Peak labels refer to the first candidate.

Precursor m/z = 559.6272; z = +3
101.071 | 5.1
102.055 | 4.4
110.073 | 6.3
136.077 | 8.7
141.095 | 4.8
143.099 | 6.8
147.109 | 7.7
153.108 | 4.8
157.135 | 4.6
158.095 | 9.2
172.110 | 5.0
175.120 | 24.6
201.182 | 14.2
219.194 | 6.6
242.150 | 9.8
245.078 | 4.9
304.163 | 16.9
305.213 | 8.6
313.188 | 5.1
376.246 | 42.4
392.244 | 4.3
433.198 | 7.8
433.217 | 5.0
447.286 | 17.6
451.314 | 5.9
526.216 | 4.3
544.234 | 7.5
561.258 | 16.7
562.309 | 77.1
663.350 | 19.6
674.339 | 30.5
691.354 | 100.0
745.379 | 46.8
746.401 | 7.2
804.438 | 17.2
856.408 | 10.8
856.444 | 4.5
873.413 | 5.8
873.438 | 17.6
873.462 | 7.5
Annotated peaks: {"175.120": "y1", "304.163": "y2", "433.198": "y3", "561.258": "y4", "674.339": "y5", "745.379": "y6", "873.438": "y7", "376.246": "b1", "447.286": "b2", "562.309": "b3", "691.354": "b4", "804.438": "b5", "158.095": "y1-NH3", "544.234": "y4-NH3", "856.408": "y7-NH3", "242.150": "LQ internal", "245.078": "DE internal", "313.188": "LQA internal", "101.071": "Q immonium", "102.055": "E immonium", "305.213": "intact tag"}
First choice: [iTRAQ8plex]-AADELQALQEER
Chance of being right: 99%
Other contenders: none found
Modifications: an iTRAQ 8-plex tag on the N-terminus
Intensity explained: 78%
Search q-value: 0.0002
Residues the ladder does not order: none

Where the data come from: The sample was taken from Arachis hypogaea. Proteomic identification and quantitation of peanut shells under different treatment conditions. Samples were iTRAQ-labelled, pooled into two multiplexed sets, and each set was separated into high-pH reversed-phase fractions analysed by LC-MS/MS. Conditions of this sample: run type: fraction series; material: shell; extract: high-pH reversed-phase peptide fraction; itraq channels: mixed treatment conditions. Protein cleavage by trypsin. What were the spectra measured on? TripleTOF 5600.